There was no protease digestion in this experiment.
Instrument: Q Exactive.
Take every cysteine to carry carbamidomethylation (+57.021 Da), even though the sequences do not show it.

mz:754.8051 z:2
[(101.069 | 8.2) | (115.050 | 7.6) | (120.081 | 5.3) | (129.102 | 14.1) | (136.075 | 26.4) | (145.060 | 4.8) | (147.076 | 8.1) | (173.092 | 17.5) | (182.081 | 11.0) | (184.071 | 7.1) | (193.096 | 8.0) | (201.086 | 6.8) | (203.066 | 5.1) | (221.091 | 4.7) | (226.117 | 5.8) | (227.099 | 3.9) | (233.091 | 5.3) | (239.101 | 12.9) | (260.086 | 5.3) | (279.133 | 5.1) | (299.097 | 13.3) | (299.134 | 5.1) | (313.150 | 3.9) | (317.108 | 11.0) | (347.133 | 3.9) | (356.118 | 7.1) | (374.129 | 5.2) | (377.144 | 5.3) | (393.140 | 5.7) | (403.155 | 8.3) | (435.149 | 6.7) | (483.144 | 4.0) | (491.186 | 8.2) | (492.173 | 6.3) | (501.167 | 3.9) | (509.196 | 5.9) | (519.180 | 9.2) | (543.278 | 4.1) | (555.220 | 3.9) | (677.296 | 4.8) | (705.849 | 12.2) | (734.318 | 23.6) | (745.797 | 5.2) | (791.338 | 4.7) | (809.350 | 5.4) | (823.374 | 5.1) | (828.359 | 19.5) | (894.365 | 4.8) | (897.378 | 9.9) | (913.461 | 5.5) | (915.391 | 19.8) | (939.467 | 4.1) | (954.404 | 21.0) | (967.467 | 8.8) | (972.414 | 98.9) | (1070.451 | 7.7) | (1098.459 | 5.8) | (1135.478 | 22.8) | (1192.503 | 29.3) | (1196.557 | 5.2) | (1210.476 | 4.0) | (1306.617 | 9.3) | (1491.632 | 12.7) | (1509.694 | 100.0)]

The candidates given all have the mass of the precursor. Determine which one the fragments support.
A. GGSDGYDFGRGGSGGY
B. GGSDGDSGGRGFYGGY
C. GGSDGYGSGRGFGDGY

The peptide is GGSDGYGSGRGFGDGY (C).

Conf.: 0.99
Peaks accounted for:
182.081  y1
239.101  y2
828.359  y8
915.391  y9
972.414  y10
1135.478  y11
1192.503  y12
115.050  b2
317.108  b4
374.129  b5
894.365  b10
1098.459  b12
221.091  y2-18
393.140  y4-18
897.378  y9-18
954.404  y10-18
184.071  b3-18
299.097  b4-18
356.118  b5-18
519.180  b6-18
745.797  precursor-18^2+
145.060  internal-GS
203.066  internal-SD
260.086  internal-GSD
377.144  internal-GFGD
120.081  immonium F
136.075  immonium Y